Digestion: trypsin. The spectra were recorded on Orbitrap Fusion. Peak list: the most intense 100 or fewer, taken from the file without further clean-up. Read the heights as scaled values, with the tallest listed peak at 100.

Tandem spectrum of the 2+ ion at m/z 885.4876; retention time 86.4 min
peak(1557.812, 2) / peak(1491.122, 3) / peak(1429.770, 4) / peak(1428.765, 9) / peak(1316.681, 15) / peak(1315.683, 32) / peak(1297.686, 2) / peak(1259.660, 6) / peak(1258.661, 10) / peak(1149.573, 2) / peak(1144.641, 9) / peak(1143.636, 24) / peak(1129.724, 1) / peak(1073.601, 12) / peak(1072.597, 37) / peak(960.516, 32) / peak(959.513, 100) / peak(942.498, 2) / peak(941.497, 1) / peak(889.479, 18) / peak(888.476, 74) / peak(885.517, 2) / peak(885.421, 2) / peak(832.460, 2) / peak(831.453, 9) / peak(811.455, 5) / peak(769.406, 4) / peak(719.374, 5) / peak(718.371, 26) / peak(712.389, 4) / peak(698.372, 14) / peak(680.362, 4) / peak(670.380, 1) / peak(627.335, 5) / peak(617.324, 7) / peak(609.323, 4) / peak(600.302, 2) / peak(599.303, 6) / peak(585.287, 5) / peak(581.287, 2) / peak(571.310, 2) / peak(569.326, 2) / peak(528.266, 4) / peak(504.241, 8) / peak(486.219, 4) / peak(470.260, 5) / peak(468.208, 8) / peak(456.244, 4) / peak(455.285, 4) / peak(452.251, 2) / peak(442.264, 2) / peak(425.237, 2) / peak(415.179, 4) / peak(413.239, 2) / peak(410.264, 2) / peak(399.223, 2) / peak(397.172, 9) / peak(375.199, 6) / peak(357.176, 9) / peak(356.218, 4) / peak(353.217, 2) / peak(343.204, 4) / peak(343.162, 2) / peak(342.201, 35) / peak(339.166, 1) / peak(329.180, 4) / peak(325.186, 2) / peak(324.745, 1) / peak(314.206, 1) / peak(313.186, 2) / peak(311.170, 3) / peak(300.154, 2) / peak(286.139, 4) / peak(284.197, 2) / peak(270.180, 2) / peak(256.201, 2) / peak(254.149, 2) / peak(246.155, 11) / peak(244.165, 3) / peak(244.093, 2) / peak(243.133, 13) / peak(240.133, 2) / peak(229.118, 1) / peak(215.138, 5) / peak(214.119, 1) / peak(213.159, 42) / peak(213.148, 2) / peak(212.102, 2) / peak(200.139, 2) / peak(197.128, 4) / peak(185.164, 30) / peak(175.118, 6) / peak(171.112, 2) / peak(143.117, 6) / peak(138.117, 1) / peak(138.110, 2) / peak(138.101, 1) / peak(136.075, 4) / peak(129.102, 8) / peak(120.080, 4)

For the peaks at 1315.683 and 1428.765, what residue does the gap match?
Peak-to-peak difference 113.082; matches leucine or isoleucine (L/I), residue mass 113.084.

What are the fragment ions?
959.513 = y9 | 888.476 = y8 | 213.159 = b2 | 1072.597 = y10 | 342.201 = b3 | 1315.683 = y13 | 960.516 = y9 isotope | 185.164 = a2 | 718.371 = y6 | 1143.636 = y11 | 889.479 = y8 isotope | 1316.681 = y13 isotope | 698.372 = b7 | 243.133 = int. LE | 1073.601 = y10 isotope | 246.155 = y2 | 1258.661 = y12 | 357.176 = int. LGDA | 1428.765 = y14 | 1144.641 = y11 isotope | 831.453 = y7 | 504.241 = y4 | 617.324 = y5 | 375.199 = y3 | 175.118 = y1 | 143.117 = int. LG-CO | 1259.660 = y12 isotope | 215.138 = int. LT | 627.335 = b6 | 719.374 = y6 isotope | 811.455 = b8 | 1429.770 = y14 isotope | 286.139 = int. LGD | 356.218 = int. LEL | 680.362 = b7-H2O | 455.285 = b4 | 415.179 = int. ELGD | 609.323 = b6-H2O | 343.204 = b3 isotope | 197.128 = int. LT-H2O | 832.460 = y7 isotope | 244.093 = int. GDA | 413.239 = int. LELG | 300.154 = int. ELG | 1557.812 = y15 | 171.112 = int. LG | 313.186 = int. AIAG | 670.380 = a7 | 941.497 = y9-H2O | 314.206 = a3

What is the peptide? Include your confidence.
VLELGDAIAGLTLEEAR - 99%

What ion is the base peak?
mz=959.513; ion=y9; description=the last 9 residues (AGLTLEEAR), charge 1+